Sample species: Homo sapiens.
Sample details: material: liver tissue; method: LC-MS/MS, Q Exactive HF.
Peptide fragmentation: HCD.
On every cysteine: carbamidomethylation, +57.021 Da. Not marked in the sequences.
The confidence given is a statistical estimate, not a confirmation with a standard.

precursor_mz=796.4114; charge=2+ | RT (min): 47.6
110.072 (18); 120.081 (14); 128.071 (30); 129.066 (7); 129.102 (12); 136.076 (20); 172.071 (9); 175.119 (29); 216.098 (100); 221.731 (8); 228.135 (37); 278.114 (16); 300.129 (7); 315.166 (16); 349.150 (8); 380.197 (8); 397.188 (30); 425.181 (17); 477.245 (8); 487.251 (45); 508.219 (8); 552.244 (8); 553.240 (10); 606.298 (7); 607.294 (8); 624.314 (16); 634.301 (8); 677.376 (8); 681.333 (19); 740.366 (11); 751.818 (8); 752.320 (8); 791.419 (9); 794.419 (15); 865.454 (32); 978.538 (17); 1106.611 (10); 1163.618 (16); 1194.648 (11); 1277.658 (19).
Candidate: TNVNGGAIALGHPLGGSG (99%)
Mods: none
Formula: C67H110N22O23
Calculated mass: 1590.8114 Da
Precursor error: -2.0 ppm
Bonds covered: 9 of 17
Measured neutral mass: 1590.808 Da
Residues the ladder does not order: T1-N2, G5-A7, P13-G18
Marked peaks: 110.07 [immonium H] | 129.07 [internal GA] | 172.07 [internal NG] | 216.10 [b2] | 228.14 [internal LGG] | 300.13 [internal NGGA] | 315.17 [b3] | 487.25 [y6] | 606.30 [y7-H2O] | 624.31 [y7] | 681.33 [y8] | 794.42 [y9] | 865.45 [y10] | 978.54 [y11] | 1163.62 [y14] | 1277.66 [y15]